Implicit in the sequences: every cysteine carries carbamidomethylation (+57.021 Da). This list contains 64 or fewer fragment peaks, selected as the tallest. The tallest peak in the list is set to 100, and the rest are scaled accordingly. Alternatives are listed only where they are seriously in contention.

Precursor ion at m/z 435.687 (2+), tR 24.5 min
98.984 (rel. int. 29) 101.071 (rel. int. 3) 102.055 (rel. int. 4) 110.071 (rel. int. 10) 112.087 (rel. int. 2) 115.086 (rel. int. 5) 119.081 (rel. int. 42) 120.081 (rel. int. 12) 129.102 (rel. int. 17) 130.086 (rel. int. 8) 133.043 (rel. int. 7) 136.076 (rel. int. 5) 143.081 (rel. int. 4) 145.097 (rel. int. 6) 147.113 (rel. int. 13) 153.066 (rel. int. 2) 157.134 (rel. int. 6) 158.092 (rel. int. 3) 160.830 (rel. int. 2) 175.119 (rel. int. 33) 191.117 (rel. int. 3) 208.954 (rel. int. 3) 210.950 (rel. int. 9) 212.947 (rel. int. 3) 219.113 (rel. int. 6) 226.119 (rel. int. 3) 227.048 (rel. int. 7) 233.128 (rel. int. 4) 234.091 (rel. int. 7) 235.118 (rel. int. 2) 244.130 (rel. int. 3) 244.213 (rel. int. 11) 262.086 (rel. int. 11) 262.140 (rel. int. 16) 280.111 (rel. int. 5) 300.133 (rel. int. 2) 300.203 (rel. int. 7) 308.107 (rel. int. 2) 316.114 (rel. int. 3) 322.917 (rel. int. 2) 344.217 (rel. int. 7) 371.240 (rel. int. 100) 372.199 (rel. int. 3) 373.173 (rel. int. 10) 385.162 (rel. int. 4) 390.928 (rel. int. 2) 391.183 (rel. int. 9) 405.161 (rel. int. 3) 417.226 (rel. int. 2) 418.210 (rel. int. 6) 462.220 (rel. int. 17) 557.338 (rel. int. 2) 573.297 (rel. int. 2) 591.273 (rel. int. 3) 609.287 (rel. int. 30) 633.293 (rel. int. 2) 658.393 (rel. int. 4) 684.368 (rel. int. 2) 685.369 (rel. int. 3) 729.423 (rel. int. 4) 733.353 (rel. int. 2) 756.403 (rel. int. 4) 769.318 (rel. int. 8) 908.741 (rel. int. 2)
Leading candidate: TCFAEDK (prob. 0.99)
PTMs: only the fixed ones
Theoretical neutral mass: 869.3589 Da
Matched intensity: 33%
Bond coverage: 6 of 6
Taxon: Entamoeba histolytica
Neutral mass: 869.359 Da
Order not shown by the fragments: none
Explained peaks: y1 147.113 | y2 262.140 | y3 391.183 | y4 462.220 | y5 609.287 | y6 769.318 | y6(2+) 385.162 | b2 262.086 | y1-H2O 129.102 | y1-NH3 130.086 | y2-H2O 244.130 | y3-H2O 373.173 | y5-H2O 591.273 | a2 234.091 | internal-AED 316.114 | imm(E) 102.055 | imm(F) 120.081 | imm(C(cam)) 133.043

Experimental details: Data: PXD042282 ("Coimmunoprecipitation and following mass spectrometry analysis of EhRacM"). The specimen is from Entamoeba histolytica HM-1:IMSS. Experimental condition: strain: HM-1:IMSS; material: trophozoites; genotype: HA-EhRacM overexpression; treatment: DSP crosslinking; medium: BIS medium; extract: anti-HA co-immunoprecipitation eluate. Digestion of the proteins employed trypsin. The instrument in this experiment was Orbitrap Fusion Lumos.